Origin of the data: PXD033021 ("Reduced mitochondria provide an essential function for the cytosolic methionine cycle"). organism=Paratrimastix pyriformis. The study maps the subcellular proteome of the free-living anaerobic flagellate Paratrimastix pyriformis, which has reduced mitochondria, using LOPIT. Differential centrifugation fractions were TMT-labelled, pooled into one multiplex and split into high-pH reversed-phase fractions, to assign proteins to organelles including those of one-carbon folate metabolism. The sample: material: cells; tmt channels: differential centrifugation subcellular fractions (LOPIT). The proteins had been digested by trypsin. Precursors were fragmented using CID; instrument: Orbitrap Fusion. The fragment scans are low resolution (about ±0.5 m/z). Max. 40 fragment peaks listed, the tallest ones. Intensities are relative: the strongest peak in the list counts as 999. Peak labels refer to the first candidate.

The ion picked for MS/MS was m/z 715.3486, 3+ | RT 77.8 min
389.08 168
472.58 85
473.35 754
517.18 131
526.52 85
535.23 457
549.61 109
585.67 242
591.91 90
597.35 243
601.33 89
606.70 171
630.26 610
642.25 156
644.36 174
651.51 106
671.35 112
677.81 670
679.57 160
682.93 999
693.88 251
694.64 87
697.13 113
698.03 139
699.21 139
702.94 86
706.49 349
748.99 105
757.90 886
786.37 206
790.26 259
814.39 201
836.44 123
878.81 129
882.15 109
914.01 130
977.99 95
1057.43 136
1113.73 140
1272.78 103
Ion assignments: y(2) = 473.35, y(3) = 601.33, y(7)^2+ = 535.23, y(8)^2+ = 585.67, y(10)^2+ = 677.81, y(11)^2+ = 757.90, y(12)^2+ = 814.39, y(13)^2+ = 878.81, y(14)^2+ = 914.01, y(15)^2+ = 977.99, b(3) = 389.08, b(4) = 517.18, b(5) = 630.26, b(6) = 790.26, b(11)^2+ = 644.36, b(14)^2+ = 836.44, y(11)-H2O^2+ = 748.99, b(9)-H2O = 1057.43
Candidates, best first: {"[+42.0106]-M[+15.9949]QAQIC[+57.0215]PSTPDQQQPK[+229.1629]": 0.99}
Monoisotopic mass: 2143.0241 Da; Cleavages seen: 11 of 15; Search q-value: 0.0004; Source protein: dCTP deaminase (PAPYR_8186, A0ABQ8UFS3); Residues: 1-16; Neutral mass: 2143.024 Da